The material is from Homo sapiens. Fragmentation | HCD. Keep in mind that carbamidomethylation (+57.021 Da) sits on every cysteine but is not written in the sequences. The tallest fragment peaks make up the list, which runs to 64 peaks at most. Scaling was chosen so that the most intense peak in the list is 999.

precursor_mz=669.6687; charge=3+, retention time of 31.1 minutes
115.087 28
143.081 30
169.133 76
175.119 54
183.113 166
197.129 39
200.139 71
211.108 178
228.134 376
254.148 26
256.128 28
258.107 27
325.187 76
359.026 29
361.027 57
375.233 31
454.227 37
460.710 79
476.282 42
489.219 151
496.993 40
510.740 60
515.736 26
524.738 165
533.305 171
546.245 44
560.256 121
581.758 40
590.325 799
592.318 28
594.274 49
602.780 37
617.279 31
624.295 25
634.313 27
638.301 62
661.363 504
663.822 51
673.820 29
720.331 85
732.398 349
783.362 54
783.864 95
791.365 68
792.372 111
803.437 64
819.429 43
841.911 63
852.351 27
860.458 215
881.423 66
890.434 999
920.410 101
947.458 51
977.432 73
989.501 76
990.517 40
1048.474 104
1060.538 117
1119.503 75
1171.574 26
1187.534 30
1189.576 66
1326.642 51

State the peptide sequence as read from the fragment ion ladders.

The precursor is at m/z 669.6687, its charge is 3+, and its neutral mass is 2005.984 Da.

The y series is read from the C-terminus and starts from water plus a proton (19.018):
y1 175.119: +156.101 = R
y3 375.233: +200.114 = perhaps L/I + S, or T + V (order unknown)
y4 476.282: +101.049 = T
y5 533.305: +57.023 = G
y6 590.325: +57.020 = G
y7 661.363: +71.038 = A
y8 732.398: +71.035 = A
y9 803.437: +71.039 = A
y10 860.458: +57.021 = G
y11 989.501: +129.043 = E
y12 1060.538: +71.037 = A
y13 1189.576: +129.038 = E
y14 1326.642: +137.066 = H
Difference between MH+ and the last y ion: 680.35 = an unread stretch

From the N-terminus, the b series, with one proton (1.007) as its origin:
b2 228.134: +227.127 = perhaps A + R, or L/I + N, or Q + V (order unknown)
b3 325.187: +97.053 = P
b(n) 947.458: +622.271 = an unread stretch

Across the two ladders, b 325.187 to the complement of y 1326.642: 356.17 = an unread stretch

Together the steps give <227.127>P<356.17>HEAEGAAAGGT<200.114>R, with each open stretch written as its mass.

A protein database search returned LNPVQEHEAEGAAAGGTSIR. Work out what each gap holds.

Gap 227.127 -> LN (227.127)
Gap 356.17 -> VQE (356.170)
Gap 200.114 -> SI (200.116)
The whole peptide comes to 2005.982 Da, against 2005.984 measured.

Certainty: 0.99
Peak annotations: 115.087 is internal-AA-CO, 143.081 is internal-AA, 169.133 is internal-PV-CO, 175.119 is y1, 197.129 is internal-PV, 200.139 is a2, 211.108 is b2-NH3, 228.134 is b2, 258.107 is internal-QE, 325.187 is b3, 375.233 is y3, 454.227 is internal-PVQE, 476.282 is y4, 533.305 is y5, 590.325 is y6, 594.274 is b11-NH3^2, 602.780 is b11^2, 638.301 is b12^2, 661.363 is y7, 663.822 is y14^2, 673.820 is b13^2, 720.331 is internal-PVQEHE, 732.398 is y8, 783.362 is y16-H2O^2, 783.864 is y16-NH3^2, 792.372 is y16^2, 803.437 is y9, 841.911 is y17^2, 860.458 is y10, 881.423 is y18-H2O^2, 890.434 is y18^2, 947.458 is b8, 989.501 is y11, 1060.538 is y12, 1171.574 is y13-H2O, 1187.534 is b11-NH3, 1189.576 is y13, 1326.642 is y14